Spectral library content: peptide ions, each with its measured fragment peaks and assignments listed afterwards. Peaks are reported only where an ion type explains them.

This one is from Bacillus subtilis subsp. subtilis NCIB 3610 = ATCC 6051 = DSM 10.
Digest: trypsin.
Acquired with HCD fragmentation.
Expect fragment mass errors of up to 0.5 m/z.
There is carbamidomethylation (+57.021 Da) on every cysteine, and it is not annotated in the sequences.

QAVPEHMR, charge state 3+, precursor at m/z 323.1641
222.16;32 y3^2+,
254.10;7 b5-H2O^2+,
271.16;16 a3,
306.18;78 y2,
317.43;40 precursor-H2O^3+,
335.31;100 y5^2+,
443.24;85 y3,
444.24;16 y3 M+1,
507.24;7 b5-H2O,
572.16;51 y4,
573.15;18 y4 M+1,
669.13;31 y5,
670.20;7 y5 M+1
Conf.: 0.99

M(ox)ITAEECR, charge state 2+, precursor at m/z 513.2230
233.17;78 a2,
243.15;11 b2-H2O,
261.12;22 b2,
318.10;6 y2-NH3,
335.19;17 y2,
362.11;12 b3,
464.14;21 y3,
504.23;6 precursor-H2O^2+,
593.19;18 y4,
664.09;28 y5,
665.11;12 y5 M+1,
747.19;5 y6-H2O,
765.24;100 y6,
766.27;23 y6 M+1,
878.29;9 y7
Conf.: 0.99